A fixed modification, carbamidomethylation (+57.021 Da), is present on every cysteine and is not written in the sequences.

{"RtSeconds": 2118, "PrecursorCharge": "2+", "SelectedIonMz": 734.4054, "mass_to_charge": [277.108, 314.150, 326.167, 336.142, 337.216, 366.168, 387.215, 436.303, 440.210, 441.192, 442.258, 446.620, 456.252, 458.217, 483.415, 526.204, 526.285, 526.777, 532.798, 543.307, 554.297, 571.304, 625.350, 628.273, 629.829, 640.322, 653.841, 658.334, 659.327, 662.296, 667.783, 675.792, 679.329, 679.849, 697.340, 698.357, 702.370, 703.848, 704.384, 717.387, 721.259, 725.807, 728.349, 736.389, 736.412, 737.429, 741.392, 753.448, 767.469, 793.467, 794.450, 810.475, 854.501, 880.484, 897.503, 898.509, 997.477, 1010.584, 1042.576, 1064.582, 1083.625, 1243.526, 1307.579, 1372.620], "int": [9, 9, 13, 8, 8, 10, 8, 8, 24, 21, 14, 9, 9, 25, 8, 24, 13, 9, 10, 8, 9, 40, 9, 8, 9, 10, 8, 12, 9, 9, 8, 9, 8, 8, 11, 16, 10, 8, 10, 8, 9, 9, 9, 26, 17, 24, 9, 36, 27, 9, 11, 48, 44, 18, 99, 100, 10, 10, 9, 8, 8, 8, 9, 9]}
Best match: ETLNISGPPLK(carb)AGK (0.35); ETLNISGPPLKAGK(carb) (0.05); another sequence or form (0.60)
These differ only in where the modification sits.
Neutral mass: 1466.796 Da
Peak annotations for the leading candidate:
b(3)-18: 326.167
b(4)-18: 440.210
b(4)-17: 441.192
internal-TLNI: 442.258
b(4): 458.217
a(5): 543.307
y(11)-17^2: 554.297
b(5): 571.304
b(6)-18: 640.322
b(6): 658.334
b(7)-18: 697.340
y(7)-17: 736.412
y(7): 753.448
y(8): 810.475
y(9)-17: 880.484
y(9): 897.503
y(9) 13C: 898.509
y(10): 1010.584

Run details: The peptides result from digestion with trypsin. Measurements were performed with timsTOF Pro as the instrument.